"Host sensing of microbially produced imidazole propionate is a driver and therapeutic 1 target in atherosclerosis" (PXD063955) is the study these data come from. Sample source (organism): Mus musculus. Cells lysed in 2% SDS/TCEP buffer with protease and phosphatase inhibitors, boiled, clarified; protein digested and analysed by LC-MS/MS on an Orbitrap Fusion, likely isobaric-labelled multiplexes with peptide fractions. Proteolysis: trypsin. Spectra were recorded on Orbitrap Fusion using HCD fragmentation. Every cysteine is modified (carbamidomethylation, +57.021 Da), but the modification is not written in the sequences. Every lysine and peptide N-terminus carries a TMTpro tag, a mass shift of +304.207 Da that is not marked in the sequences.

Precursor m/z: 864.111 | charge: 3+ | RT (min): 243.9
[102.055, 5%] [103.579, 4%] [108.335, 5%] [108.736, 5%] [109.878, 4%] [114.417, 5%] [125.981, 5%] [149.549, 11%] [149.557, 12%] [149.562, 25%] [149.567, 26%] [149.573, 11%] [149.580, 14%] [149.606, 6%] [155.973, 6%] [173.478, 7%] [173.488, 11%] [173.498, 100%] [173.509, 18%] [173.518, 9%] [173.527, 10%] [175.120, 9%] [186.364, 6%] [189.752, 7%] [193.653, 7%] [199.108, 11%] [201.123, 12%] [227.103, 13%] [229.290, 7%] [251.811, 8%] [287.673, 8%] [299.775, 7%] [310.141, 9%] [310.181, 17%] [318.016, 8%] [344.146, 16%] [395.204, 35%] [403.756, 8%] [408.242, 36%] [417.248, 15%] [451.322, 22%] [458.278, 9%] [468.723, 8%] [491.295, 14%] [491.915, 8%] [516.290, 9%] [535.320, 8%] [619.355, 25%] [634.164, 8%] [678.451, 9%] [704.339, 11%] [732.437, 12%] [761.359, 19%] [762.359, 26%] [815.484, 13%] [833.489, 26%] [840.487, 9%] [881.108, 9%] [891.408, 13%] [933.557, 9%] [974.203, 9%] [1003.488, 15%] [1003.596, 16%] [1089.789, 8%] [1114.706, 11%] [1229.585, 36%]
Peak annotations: 102.055 imm. E, 175.120 y1, 310.141 int. PPD, 395.204 y3, 491.295 b1, 619.355 b2, 704.339 y6, 732.437 b3, 761.359 y7, 815.484 b4-18, 833.489 b4, 1003.488 y9, 1003.596 b6, 1229.585 y11
Best hit: WQLTVATEQPELEGPPDGYR 0.99
Modifications: only the fixed ones; Molecular formula: C110[13C]7H177N27[15N]2O37; Calculated monoisotopic mass: 2589.3036 Da; Explained intensity: 27%; Bonds covered: 11 of 19; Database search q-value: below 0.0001; From protein: Nucleolar RNA helicase 2 (Ddx21, Q9JIK5); Residues: 775-794; Observed mass: 2589.311 Da; Order taken from the database: V5-A6, T7-Q9, P10-E11, L12-E13, P15-D17, G18-Y19